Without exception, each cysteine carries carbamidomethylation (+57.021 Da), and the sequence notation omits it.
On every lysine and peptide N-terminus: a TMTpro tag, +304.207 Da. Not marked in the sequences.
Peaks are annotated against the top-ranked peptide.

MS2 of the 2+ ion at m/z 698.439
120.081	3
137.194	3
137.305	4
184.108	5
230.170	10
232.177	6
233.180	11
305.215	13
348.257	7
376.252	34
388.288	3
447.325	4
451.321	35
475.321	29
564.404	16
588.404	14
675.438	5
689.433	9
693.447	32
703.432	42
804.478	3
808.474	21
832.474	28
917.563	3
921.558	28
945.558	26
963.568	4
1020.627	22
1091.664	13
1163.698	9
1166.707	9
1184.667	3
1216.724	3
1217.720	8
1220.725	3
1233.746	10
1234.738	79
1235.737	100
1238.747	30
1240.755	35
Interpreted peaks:
- b4, 703.432
- y1, 451.321
- b1, 376.252
- y3, 693.447
- b2, 475.321
- b5, 832.474
- y5, 921.558
- b6, 945.558
- y6, 1020.627
- y4, 808.474
- y2, 564.404
- b3, 588.404
- intact tag, 305.215
- prec-H2O²⁺, 689.433
- a1, 348.257
- y3-H2O, 675.438
- a2, 447.325
- a6, 917.563
- a5, 804.478
Peptide call: AVLDELK [99%]
Mods: only the fixed ones; Calculated mass: 1394.8630 Da; Bonds covered: 6 of 6; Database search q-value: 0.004; Observed mass: 1394.863 Da; Termini: one end was not made by the enzyme; Stretches of unproven order: none

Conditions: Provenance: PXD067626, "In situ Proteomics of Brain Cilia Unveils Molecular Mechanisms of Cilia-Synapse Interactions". Species of origin: Mus musculus. The sample: extract: streptavidin-enriched biotinylated proteins; fraction: fraction 6. Digestion protease: trypsin. Fragmented using HCD.